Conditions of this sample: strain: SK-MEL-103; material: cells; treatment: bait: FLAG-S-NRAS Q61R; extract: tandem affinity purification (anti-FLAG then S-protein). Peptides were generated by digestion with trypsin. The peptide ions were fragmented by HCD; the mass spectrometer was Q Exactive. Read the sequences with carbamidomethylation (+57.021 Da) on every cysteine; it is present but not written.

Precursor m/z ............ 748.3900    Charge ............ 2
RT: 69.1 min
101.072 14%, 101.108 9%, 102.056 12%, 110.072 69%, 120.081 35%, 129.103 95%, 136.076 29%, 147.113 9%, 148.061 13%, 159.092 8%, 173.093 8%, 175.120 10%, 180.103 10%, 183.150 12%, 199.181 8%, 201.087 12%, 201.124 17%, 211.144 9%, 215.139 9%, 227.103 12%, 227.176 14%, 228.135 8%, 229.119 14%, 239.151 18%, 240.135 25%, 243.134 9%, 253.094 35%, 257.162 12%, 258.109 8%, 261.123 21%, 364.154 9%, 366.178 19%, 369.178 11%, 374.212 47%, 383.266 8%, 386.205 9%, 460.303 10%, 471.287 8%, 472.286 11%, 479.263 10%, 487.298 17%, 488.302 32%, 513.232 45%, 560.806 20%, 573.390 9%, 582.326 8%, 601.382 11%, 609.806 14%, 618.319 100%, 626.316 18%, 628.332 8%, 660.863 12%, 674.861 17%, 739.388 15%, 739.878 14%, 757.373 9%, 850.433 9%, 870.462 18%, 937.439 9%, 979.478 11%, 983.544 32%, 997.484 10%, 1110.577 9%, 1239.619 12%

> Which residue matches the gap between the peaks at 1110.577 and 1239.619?
The separation is 129.042, consistent with glutamate (E) at residue mass 129.043.

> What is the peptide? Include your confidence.
KQELEEILHDLE (99%)

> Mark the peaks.
y1 148.061
y4 513.232
y5 626.316
y8 997.484
y9 1110.577
y10 1239.619
b2 257.162
b3 386.205
b5 628.332
b6 757.373
b7 870.462
b8 983.544
b9²⁺ 560.806
b10²⁺ 618.319
b11²⁺ 674.861
y2-H2O 243.134
y7-H2O 850.433
y8-H2O 979.478
b2-H2O 239.151
b2-NH3 240.135
b3-NH3 369.178
b10-NH3²⁺ 609.806
a1 101.108
precursor-NH3²⁺ 739.878
IL-CO internal 199.181
DL-CO internal 201.124
IL internal 227.176
DL internal 229.119
HD internal 253.094
QE internal 258.109
LHD internal 366.178
ILHD internal 479.263
immonium Q 101.072
immonium E 102.056
immonium H 110.072

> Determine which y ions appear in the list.
y1, y4, y5, y8, y9 and y10.

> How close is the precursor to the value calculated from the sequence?
m/z (calc) = 748.3856; error = +5.9 ppm.

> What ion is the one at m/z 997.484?
Peak m/z 997.484 -> y8: the last 8 residues (EEILHDLE), charge 1+.

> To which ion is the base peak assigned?
At m/z 618.319: b10²⁺, corresponding to the first 10 residues (KQELEEILHD), charge 2+.